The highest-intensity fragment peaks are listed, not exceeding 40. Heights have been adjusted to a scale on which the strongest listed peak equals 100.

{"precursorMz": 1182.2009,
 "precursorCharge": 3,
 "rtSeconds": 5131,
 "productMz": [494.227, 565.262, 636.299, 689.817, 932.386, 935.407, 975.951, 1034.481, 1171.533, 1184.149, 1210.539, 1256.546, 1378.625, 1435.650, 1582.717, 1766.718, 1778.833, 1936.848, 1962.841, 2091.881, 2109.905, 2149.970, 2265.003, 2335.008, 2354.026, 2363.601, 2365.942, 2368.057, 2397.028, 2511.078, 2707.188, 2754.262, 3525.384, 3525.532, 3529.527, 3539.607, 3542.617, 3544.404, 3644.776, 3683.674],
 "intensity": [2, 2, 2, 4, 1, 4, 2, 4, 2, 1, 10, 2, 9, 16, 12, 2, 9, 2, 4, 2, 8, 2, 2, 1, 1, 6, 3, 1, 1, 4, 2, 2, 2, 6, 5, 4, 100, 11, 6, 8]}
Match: TTGC(+57.02)SLSEVVDMDAEGNPVFGPAPGSDAFAAAM(+15.99)EK, probable
Modified residues: carbamidomethylation on C4 and oxidation on M33; Precursor error: +9.3 ppm; Explained intensity: 36%; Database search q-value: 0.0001; Source protein: Apolipoprotein Bb, tandem duplicate 1 (APOB, A0A674EIG2); Neutral mass: 3543.581 Da
Ion assignments:
494.23  y4
565.26  y5
636.30  y6
1210.54  y12
1378.63  y14
689.82  y14^2
1435.65  y15
1582.72  y16
1778.83  y18
2149.97  y22
2265.00  y23
2511.08  y25
935.41  b9
1034.48  b10
1766.72  b17
1962.84  b19
2109.91  b20
2335.01  b23
2091.88  b20-H2O

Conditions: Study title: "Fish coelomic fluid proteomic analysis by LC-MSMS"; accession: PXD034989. Proteolysis: trypsin. Instrument for these spectra: timsTOF Pro.